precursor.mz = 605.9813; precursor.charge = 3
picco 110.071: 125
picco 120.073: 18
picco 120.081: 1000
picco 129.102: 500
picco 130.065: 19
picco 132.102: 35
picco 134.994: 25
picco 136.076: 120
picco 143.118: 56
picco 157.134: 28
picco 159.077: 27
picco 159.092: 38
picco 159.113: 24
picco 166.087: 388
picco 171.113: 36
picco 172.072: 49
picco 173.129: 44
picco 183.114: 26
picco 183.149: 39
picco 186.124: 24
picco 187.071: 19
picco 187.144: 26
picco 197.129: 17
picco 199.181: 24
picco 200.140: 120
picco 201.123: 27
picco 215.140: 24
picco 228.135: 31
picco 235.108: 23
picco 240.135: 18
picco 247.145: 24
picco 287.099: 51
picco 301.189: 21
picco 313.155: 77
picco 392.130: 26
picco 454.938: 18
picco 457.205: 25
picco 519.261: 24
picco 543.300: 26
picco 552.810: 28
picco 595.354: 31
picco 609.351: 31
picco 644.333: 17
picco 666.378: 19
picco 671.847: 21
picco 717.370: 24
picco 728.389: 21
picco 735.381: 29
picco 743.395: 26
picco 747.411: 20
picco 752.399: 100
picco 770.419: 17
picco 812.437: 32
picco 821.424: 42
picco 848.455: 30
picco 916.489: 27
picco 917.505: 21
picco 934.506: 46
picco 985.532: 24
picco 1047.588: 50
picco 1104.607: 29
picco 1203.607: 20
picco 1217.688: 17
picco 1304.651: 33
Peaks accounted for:
166.087: y1 +F
313.155: y2 +F
200.140: b2 +AK
301.189: b3 +T
519.261: b5 +SM
821.424: b8 +SSK
934.506: b9 +I
1047.588: b10 +I
1104.607: b11 +G
552.810: b11 2+
1217.688: b12 +I
609.351: b12 2+
666.378: b13 2+ +N
752.399: b15 2+ +GD
183.114: b2-NH3
916.489: b9-H2O
743.395: b15-H2O 2+
143.118: internal-IG-CO
171.113: internal-IG
172.072: internal-NG
228.135: internal-IN
287.099: internal-NGD
120.081: F immonium
Sequence: AKTSMSSKIIGINGDFF
Chance of being right: 99%
Elemental formula: C81H130N20O25S
Theoretical neutral mass: 1814.9237 Da
Precursor mass error: -0.9 ppm
Cleavages seen: 11 of 16
Protein: T-complex protein 1 subunit alpha (TCP1, P17987)
Species: Homo sapiens

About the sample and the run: The study covers Escherichia coli and Homo sapiens. The sample: strain: A549; material: cells. The peptides went into the measurement without being digested by a protease. MS/MS on Orbitrap Exploris 480, fragmentation by HCD.